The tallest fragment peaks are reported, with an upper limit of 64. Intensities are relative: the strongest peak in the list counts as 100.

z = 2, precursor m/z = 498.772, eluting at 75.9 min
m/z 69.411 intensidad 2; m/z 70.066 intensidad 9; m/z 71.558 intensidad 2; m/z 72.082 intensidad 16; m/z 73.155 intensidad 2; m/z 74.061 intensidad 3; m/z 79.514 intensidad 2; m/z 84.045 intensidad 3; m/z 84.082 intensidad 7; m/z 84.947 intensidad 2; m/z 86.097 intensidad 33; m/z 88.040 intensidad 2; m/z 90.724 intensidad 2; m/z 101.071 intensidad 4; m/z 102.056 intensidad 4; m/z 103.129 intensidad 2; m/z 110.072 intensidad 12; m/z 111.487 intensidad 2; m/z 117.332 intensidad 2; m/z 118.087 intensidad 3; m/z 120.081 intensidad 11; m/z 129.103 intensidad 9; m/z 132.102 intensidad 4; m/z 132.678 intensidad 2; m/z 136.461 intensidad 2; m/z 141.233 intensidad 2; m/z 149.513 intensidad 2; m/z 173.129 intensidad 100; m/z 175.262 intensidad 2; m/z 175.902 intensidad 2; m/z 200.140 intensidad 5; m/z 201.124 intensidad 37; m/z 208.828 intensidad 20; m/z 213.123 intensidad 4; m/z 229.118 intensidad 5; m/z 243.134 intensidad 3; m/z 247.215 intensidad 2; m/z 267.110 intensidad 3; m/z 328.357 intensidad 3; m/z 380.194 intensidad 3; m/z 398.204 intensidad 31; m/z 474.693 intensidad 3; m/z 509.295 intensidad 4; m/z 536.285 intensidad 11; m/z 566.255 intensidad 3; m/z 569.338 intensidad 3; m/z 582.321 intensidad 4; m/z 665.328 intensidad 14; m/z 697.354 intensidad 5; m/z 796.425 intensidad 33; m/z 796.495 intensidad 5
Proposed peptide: TVVDALHEI (99%)
Formula: C44H73N11O15; Matched intensity: 66%; Cleavages seen: 5 of 8; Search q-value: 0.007; Neutral mass: 995.529 Da; Order taken from the database: T1-V2, A5-L6, H7-E8
Annotated peaks:
| m/z | ion |
|---|---|
| 173.129 | a2 |
| 201.124 | b2 |
| 86.097 | immonium L/I |
| 796.425 | y7 |
| 398.204 | y3 |
| 72.082 | immonium V |
| 110.072 | immonium H |
| 697.354 | y6 |
| 582.321 | y5 |
| 132.102 | y1 |
| 102.056 | immonium E |
| 380.194 | y3-H2O |
| 267.110 | internal HE |
| 74.061 | a1 |
| 243.134 | y2-H2O |
| 84.045 | immonium E-H2O |
| 88.040 | immonium D |

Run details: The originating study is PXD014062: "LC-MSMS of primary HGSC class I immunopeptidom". The sample was sourced from Homo sapiens. Survey of the MHC class I immunopeptidome of primary high-grade serous ovarian cancer tumors to find tumor-specific antigens, including those from non-exonic and aberrantly expressed sequences. Each tumor was analysed separately, with some tumors injected twice; there are no treatment or control groups. Experimental condition: material: ovarian tumor tissue; clinical group: high-grade serous ovarian carcinoma; extract: MHC class I immunoprecipitated peptides (W6/32). Data were acquired on peptides that had not been treated with a protease. The measurements were made on Q Exactive HF.